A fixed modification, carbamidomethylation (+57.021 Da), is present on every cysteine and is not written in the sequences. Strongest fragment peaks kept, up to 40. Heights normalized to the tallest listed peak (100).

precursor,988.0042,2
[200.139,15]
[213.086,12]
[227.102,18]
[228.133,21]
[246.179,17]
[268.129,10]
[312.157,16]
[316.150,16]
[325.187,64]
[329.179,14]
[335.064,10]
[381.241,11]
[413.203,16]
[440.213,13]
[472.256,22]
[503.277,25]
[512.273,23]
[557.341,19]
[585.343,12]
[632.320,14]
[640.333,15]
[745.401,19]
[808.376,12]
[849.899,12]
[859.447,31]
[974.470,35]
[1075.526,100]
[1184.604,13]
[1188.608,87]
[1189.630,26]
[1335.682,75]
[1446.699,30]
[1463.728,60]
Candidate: LSDPVQFLTDNLEEQVK
Chance of being right: 0.99
Also possible: none in contention
Chemical formula: C87H139N21O31 | Calculated monoisotopic mass: 1973.9946 Da | Precursor mass error: -0.4 ppm | Bonds covered: 12 of 16 | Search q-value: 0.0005 | Protein: 1-deoxy-D-xylulose-5-phosphate synthase (dxs, B1XKC5) | Residues: 194-210 | Precursor neutral mass: 1973.994 Da
Fragment annotation:
246.179 → y2+
503.277 → y4+
632.320 → y5+
745.401 → y6+
859.447 → y7+
974.470 → y8+
1075.526 → y9+
1188.608 → y10+
1335.682 → y11+
1463.728 → y12+
316.150 → b3+
413.203 → b4+
512.273 → b5+
640.333 → b6+
1446.699 → y12-NH3+
200.139 → int(VQ-CO)
213.086 → int(DP)
228.133 → int(VQ)
312.157 → int(DPV)
325.187 → int(PVQ)
440.213 → int(DPVQ)
472.256 → int(PVQF)

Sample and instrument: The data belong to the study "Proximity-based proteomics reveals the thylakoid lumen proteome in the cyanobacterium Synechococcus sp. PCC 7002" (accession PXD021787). Species in the dataset: Synechococcus sp. and Picosynechococcus sp. PCC 7002. Experimental condition: strain: PCC 7002; material: cells; medium: A+ medium, 37 °C, continuous light; treatment: biotin-phenol 2.5 mM 30 min then H2O2 10 mM 1 min (APEX2 labelling); extract: streptavidin enrichment of biotinylated proteins, on-bead trypsin digest. Digestion protease: trypsin. What were the spectra measured on? Q Exactive HF-X. Where isotope peaks gave a fragment's charge, it was converted to its singly charged m/z.